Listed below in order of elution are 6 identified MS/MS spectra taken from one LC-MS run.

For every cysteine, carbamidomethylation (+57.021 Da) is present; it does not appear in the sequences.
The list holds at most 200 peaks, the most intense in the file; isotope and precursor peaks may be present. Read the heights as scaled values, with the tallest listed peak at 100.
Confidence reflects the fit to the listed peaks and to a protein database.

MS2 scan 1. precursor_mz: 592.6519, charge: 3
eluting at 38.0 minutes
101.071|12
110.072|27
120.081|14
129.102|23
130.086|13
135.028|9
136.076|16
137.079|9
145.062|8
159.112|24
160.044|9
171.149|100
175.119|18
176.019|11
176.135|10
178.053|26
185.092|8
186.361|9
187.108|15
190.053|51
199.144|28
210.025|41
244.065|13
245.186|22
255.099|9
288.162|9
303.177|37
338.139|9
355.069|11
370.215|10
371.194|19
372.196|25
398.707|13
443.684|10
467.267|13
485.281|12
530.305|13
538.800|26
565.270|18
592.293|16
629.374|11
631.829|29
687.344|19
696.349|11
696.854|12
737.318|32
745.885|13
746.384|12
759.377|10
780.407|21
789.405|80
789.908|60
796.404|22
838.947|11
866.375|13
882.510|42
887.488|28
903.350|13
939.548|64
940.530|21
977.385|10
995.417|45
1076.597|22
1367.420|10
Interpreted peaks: y1 = 175.119; y2 = 303.177; y4 = 530.305; y5 = 629.374; y8 = 882.510; y9 = 939.548; y10 = 1076.597; y10++ = 538.800; y12++ = 631.829; y13++ = 696.349; y14++ = 745.885; y15++ = 789.405; y16++ = 838.947; b2 = 199.144; y13-H2O++ = 687.344; y15-H2O++ = 780.407; a2 = 171.149; int VS-CO = 159.112; int VS = 187.108; immonium Q = 101.071; immonium H = 110.072; y13++ isotope = 696.854; y14++ isotope = 746.384; y15++ isotope = 789.908
Peptide call: VVSVEGEHGPGVVNLQR (confidence 99%)
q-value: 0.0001; Measured neutral mass: 1774.934 Da; Residues the ladder does not order: G6-E7, P10-V12, N14-L15

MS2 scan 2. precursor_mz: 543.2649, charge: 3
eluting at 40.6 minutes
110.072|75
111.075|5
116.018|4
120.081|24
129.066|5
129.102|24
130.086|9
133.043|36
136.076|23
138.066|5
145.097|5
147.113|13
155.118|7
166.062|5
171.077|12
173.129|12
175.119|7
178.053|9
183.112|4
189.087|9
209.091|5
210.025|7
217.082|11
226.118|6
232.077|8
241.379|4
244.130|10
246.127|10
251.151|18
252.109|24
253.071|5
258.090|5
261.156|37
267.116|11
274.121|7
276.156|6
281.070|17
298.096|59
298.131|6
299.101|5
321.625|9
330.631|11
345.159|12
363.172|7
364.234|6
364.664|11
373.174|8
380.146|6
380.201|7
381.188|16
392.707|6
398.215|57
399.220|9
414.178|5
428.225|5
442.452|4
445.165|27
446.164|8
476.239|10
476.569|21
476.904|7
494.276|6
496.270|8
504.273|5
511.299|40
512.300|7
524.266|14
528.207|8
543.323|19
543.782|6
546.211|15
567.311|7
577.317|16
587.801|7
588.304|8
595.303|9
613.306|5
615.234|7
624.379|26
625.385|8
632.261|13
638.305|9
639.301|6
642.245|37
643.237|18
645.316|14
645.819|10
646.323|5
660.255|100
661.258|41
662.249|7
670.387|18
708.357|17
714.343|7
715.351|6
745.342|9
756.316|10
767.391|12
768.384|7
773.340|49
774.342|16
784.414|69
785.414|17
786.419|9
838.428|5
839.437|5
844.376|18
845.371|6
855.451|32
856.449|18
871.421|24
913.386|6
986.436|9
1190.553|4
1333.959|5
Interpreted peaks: y1 = 147.113; y2 = 261.156; y3 = 398.215; y4 = 511.299; y5 = 624.379; y6 = 784.414; y6++ = 392.707; y7 = 855.451; y7++ = 428.225; b2 = 298.096; b3 = 445.165; b4 = 546.211; b5 = 660.255; b5++ = 330.631; b6 = 773.340; b7 = 844.376; y1-H2O = 129.102; y1-NH3 = 130.086; y2-NH3 = 244.130; y3-H2O = 380.201; y3-NH3 = 381.188; y4-NH3 = 494.276; y6-NH3 = 767.391; y7-NH3 = 838.428; b4-H2O = 528.207; b5-H2O = 642.245; b5-H2O++ = 321.625; b6-NH3 = 756.316; b7-NH3++ = 414.178; a1 = 133.043; a5 = 632.261; a6 = 745.342; int AC = 232.077; int CL-CO = 246.127; int LH = 251.151; int HN = 252.109; int CL = 274.121; int IAC = 345.159; int LLH = 364.234; int CLLH = 524.266; immonium H = 110.072; immonium F = 120.081; immonium H isotope = 111.075; b2 isotope = 299.101; y3 isotope = 399.220; b3 isotope = 446.164; y4 isotope = 512.300; y5 isotope = 625.385; b5 isotope = 661.258; b6 isotope = 774.342; y6 isotope = 785.414; y6 2nd isotope = 786.419; y7-NH3 isotope = 839.437; y7 isotope = 856.449
Peptide call: CHFTNIACLLHNK (confidence 99%)
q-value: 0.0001; Measured neutral mass: 1626.773 Da; Residues the ladder does not order: C1-H2

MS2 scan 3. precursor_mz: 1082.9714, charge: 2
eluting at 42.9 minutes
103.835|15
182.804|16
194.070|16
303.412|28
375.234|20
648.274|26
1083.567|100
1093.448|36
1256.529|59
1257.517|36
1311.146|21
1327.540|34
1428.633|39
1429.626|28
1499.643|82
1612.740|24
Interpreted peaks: y3 = 375.234; y10 = 1093.448; y11 = 1256.529; y12 = 1327.540; y13 = 1428.633; y14 = 1499.643; y15 = 1612.740; b6-H2O = 648.274; y13 isotope = 1429.626
Peptide call: AGCYTIATAYCGTGNNDSIR (confidence 90%)
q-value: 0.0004; Measured neutral mass: 2163.928 Da; Residues the ladder does not order: A1-T5, C11-D17, S18-R20

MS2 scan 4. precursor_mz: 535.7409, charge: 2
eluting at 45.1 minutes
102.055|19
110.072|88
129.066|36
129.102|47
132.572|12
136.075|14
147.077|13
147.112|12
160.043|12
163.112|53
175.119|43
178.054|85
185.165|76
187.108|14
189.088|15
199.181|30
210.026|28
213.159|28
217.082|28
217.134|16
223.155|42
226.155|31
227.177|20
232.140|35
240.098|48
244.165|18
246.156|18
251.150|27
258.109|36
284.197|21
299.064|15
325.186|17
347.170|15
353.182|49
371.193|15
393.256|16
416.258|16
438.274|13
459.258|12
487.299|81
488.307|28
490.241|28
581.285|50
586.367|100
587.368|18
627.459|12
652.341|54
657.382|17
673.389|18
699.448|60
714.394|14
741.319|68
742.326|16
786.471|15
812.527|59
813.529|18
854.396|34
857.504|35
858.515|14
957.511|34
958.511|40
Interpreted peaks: y1 = 175.119; y2 = 246.156; y5 = 581.285; y6 = 741.319; y7 = 854.396; b2 = 217.082; a2 = 189.088; y6 isotope = 742.326
Peptide call: TDLCGFMAR (confidence 90%)
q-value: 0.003; Measured neutral mass: 1069.467 Da; Residues the ladder does not order: T1-D2, G5-M7

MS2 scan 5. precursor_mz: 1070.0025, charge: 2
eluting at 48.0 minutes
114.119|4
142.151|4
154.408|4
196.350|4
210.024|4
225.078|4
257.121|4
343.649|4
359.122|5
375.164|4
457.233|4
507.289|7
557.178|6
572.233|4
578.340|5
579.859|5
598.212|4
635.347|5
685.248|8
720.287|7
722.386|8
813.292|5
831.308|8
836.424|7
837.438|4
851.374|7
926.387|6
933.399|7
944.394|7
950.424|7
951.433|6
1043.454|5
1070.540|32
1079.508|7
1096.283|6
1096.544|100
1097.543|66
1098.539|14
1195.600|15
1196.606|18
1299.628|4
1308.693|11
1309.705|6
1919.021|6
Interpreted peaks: y4 = 507.289; y5 = 578.340; y6 = 635.347; y7 = 722.386; y8 = 836.424; y10 = 1096.544; y11 = 1195.600; y12 = 1308.693; b8 = 831.308; b9 = 944.394; b10 = 1043.454; y10-NH3 = 1079.508; b6-H2O = 557.178; b7-H2O = 685.248; b8-H2O = 813.292; b9-H2O = 926.387; int GGED = 359.122; int PYN = 375.164; y10 isotope = 1097.543; y10 2nd isotope = 1098.539; y11 isotope = 1196.606; y12 isotope = 1309.705
Peptide call: SEGGEDQQLVPYNSGAFNVK (confidence 90%)
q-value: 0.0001; Measured neutral mass: 2137.990 Da; Residues the ladder does not order: S1-Q8, P11-Y12, F17-K20

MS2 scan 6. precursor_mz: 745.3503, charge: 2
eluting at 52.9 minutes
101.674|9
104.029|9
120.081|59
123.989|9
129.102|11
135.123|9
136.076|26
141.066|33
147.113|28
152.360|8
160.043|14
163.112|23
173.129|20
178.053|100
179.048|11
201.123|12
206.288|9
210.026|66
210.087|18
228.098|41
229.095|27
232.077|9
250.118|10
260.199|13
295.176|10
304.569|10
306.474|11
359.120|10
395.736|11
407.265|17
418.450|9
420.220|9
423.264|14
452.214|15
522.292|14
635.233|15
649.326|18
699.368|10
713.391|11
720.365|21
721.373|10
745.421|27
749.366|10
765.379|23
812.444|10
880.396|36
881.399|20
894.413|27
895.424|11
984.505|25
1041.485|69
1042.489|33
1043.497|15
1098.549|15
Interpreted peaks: y1 = 147.113; y2 = 260.199; y3 = 423.264; y5 = 699.368; y6 = 812.444; y8 = 984.505; y9 = 1098.549; b3 = 229.095; y1-H2O = 129.102; immonium F = 120.081; immonium Y = 136.076
Peptide call: GGNYNGDLFEYIK (confidence 99%)
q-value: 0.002; Measured neutral mass: 1488.686 Da; Residues the ladder does not order: G1-N3, G6-D7, F9-E10

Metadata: The proteins underwent trypsin digestion. Instrument = Q Exactive; fragmentation = HCD.